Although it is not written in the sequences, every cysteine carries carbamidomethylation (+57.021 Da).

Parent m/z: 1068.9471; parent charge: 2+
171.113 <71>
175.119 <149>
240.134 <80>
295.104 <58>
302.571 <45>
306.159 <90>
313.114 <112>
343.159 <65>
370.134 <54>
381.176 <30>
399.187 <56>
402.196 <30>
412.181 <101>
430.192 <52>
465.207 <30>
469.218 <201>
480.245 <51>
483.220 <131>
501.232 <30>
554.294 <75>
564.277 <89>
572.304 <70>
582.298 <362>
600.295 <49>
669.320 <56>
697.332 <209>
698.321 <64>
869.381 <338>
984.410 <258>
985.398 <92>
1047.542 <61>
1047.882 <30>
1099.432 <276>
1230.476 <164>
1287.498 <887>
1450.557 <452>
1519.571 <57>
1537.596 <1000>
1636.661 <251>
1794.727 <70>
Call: GIGDGTVSYGMDDGDDIYMR [99%]
Mods: none
Chemical formula: C88H133N23O35S2
Theoretical neutral mass: 2135.8776 Da
Bond coverage: 15 of 19
Order not shown by the fragments: G1-I2, G3-D4, G5-T6, G14-D15
Fragment assignments:
171.113 b2
175.119 y1
306.159 y2
343.159 b4
469.218 y3
483.220 b6-H2O
501.232 b6
572.304 a7
582.298 y4
600.295 b7
669.320 b8-H2O
697.332 y5
869.381 y7
984.410 y8
1099.432 y9
1230.476 y10
1287.498 y11
1450.557 y12
1519.571 y13-H2O
1537.596 y13
1636.661 y14
1794.727 y16

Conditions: enzyme=trypsin. The instrument in this experiment was Q Exactive HF.